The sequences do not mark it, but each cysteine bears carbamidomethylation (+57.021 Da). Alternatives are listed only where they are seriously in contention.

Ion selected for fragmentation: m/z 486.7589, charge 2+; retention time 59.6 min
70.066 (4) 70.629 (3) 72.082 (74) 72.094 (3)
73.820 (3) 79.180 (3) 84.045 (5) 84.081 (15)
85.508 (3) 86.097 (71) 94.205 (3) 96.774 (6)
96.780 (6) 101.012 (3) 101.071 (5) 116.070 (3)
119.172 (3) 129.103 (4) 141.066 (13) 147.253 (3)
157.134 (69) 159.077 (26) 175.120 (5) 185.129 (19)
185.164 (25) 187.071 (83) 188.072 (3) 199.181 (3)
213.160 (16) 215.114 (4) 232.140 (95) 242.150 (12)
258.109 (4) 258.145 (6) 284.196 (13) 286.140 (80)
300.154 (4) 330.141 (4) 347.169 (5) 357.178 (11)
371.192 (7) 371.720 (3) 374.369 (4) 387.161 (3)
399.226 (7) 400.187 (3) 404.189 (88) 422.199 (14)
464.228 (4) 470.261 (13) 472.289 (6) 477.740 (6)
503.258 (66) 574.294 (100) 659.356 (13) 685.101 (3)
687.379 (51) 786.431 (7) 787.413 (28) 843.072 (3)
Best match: DAVLTSPNR (low); alternatively DAVTLSPNR (very low)
Peak annotations (first sequence):
70.066 (4) [imm. P] 70.629 (3) [unknown] 72.082 (74) [imm. V] 72.094 (3) [unknown]
73.820 (3) [unknown] 79.180 (3) [unknown] 84.045 (5) [unknown] 84.081 (15) [unknown]
85.508 (3) [unknown] 86.097 (71) [imm. L/I] 94.205 (3) [unknown] 96.774 (6) [unknown]
96.780 (6) [unknown] 101.012 (3) [unknown] 101.071 (5) [unknown] 116.070 (3) [unknown]
119.172 (3) [unknown] 129.103 (4) [unknown] 141.066 (13) [unknown] 147.253 (3) [unknown]
157.134 (69) [unknown] 159.077 (26) [a2] 175.120 (5) [y1] 185.129 (19) [unknown]
185.164 (25) [int VL-CO] 187.071 (83) [b2] 188.072 (3) [b2 M+1] 199.181 (3) [unknown]
213.160 (16) [int VL] 215.114 (4) [unknown] 232.140 (95) [unknown] 242.150 (12) [unknown]
258.109 (4) [unknown] 258.145 (6) [a3] 284.196 (13) [int AVL] 286.140 (80) [b3]
300.154 (4) [unknown] 330.141 (4) [unknown] 347.169 (5) [unknown] 357.178 (11) [unknown]
371.192 (7) [unknown] 371.720 (3) [unknown] 374.369 (4) [unknown] 387.161 (3) [unknown]
399.226 (7) [b4] 400.187 (3) [unknown] 404.189 (88) [unknown] 422.199 (14) [unknown]
464.228 (4) [unknown] 470.261 (13) [unknown] 472.289 (6) [unknown] 477.740 (6) [unknown]
503.258 (66) [unknown] 574.294 (100) [y5] 659.356 (13) [unknown] 685.101 (3) [unknown]
687.379 (51) [y6] 786.431 (7) [unknown] 787.413 (28) [unknown] 843.072 (3) [unknown]

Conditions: The study's record names Escherichia coli and Bacillus subtilis subsp. subtilis 6051-HGW. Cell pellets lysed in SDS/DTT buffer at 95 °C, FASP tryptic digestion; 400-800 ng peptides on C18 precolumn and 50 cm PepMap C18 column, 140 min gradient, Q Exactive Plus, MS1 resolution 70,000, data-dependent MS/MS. Experimental condition: strain: K12; material: cells; medium: M9 minimal medium with glucose; treatment: glucose-2-13C labeling; dose: 0% 13C2 glucose (natural abundance). Peptides were generated by digestion with trypsin. Recorded with HCD fragmentation (instrument: Q Exactive Plus).